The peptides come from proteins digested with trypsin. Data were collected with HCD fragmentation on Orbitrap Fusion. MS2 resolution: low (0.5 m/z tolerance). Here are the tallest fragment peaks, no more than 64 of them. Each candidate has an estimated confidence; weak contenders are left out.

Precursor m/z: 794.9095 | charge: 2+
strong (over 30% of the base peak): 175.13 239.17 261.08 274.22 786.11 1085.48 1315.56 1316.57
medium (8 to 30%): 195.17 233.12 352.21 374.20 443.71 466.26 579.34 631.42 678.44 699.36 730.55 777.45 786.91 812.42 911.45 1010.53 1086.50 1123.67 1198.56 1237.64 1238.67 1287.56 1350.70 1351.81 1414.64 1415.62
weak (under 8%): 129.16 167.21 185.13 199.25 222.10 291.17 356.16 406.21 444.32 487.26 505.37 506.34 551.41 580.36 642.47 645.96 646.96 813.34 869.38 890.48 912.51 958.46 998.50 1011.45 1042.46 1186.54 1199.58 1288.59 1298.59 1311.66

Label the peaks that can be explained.
175.13  y1
274.22  y2
631.42  y5
443.71  y7^2+
730.55  y12^2+
261.08  b2
374.20  b3
487.26  b4
958.46  b8
1186.54  b10
1315.56  b11
1414.64  b12
869.38  y7-NH3
998.50  y8-NH3
1198.56  y10-NH3
1311.66  y11-NH3
356.16  b3-H2O
1298.59  b11-NH3
233.12  a2
786.11  p-H2O^2+
1199.58  y10-NH3 isotope
1316.57  b11 isotope
1415.62  b12 isotope

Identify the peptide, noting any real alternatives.
EMIISEVRNNEVR
Assignment confidence: 0.99